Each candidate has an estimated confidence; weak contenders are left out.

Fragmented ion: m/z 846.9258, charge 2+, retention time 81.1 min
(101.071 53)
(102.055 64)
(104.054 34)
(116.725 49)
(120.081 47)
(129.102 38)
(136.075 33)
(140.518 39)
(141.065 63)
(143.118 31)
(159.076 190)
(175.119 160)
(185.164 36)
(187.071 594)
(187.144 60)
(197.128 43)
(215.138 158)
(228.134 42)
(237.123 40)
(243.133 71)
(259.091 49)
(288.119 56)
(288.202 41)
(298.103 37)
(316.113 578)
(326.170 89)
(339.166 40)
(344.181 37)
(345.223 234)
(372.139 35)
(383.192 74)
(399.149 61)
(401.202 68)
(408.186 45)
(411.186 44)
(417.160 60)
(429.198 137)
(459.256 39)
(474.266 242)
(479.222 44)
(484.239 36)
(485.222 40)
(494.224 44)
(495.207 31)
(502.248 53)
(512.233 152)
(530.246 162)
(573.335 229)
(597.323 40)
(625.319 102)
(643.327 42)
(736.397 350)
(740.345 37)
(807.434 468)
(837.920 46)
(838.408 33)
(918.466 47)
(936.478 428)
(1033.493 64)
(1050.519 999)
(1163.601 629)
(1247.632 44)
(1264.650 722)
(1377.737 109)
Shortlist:
- GEELTLNEAYVEGLR (prob. 99%)
Modified residues: none | Elemental formula: C73H117N19O27 | Calculated monoisotopic mass: 1691.8366 Da | Bonds covered: 13 of 14 | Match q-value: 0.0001
Marked peaks: {"imm(E)": 102.06, "imm(Y)": 136.08, "a2": 159.08, "y1": 175.12, "b2": 187.07, "LT-CO internal": 187.14, "LT-H2O internal": 197.13, "LT internal": 215.14, "LN internal": 228.13, "EL internal": 243.13, "EE internal": 259.09, "a3": 288.12, "y2": 288.20, "b3-H2O": 298.10, "b3": 316.11, "ELT-H2O internal": 326.17, "ELT internal": 344.18, "y3": 345.22, "a4": 401.20, "b4-H2O": 411.19, "b4": 429.20, "y4": 474.27, "a5": 502.25, "b5-H2O": 512.23, "b5": 530.25, "y5": 573.34, "b6-H2O": 625.32, "b6": 643.33, "y6": 736.40, "b7-NH3": 740.35, "y7": 807.43, "parent-H2O^2": 837.92, "parent-NH3^2": 838.41, "y8-H2O": 918.47, "y8": 936.48, "y9-NH3": 1033.49, "y9": 1050.52, "y10": 1163.60, "y11-NH3": 1247.63, "y11": 1264.65, "y12": 1377.74}

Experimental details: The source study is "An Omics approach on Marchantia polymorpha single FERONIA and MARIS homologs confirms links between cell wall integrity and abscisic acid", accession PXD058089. Derived from Marchantia polymorpha. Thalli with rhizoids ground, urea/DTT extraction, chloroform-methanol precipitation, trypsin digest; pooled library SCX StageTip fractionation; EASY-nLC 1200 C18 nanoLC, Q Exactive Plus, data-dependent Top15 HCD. Sample details: run type: fraction series; material: thallus with rhizoids; pooled conditions: Tak-1, Tak-2, Mpfer-1, Mpmri-1; extract: strong cation exchange fractionation; fraction: SCX fraction 6. The proteins were cleaved with trypsin. Tandem mass spectra were obtained on Q Exactive Plus by means of HCD fragmentation.